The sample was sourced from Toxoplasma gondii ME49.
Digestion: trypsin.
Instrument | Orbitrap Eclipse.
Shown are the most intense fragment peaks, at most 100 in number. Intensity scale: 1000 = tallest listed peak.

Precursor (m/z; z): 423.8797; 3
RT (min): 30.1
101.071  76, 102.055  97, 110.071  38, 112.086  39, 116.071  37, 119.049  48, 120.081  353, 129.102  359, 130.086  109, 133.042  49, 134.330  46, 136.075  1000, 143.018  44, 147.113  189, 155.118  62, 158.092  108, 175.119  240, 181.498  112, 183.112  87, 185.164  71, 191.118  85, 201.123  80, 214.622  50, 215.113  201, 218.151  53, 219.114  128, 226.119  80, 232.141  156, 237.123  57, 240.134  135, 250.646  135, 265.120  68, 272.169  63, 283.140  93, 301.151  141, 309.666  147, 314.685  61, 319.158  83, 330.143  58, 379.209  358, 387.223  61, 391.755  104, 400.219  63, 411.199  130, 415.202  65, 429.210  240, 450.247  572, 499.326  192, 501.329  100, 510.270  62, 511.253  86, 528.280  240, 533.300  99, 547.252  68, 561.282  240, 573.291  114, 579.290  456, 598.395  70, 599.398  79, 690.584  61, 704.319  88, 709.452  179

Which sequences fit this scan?
GDKQVYEAFGR
Probability correct: 0.99
Other possibilities: n/a

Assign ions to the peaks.
imm(Y) 136.08, y4 450.25, y5 579.29, y3 379.21, imm(F) 120.08, b4 429.21, y1 175.12, b5 528.28, y5-18 561.28, y2-17 215.11, y2 232.14, b3 301.15, b4-18 411.20, AF internal 219.11, y1-17 158.09, imm(E) 102.06, b3-18 283.14, b5-17 511.25, AF-28 internal 191.12, imm(Q) 101.07, b5-18 510.27, imm(R-17) 112.09

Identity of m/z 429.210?
At m/z 429.210: b4, corresponding to the first 4 residues (GDKQ), charge 1+.

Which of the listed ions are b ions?
b3, b4 and b5.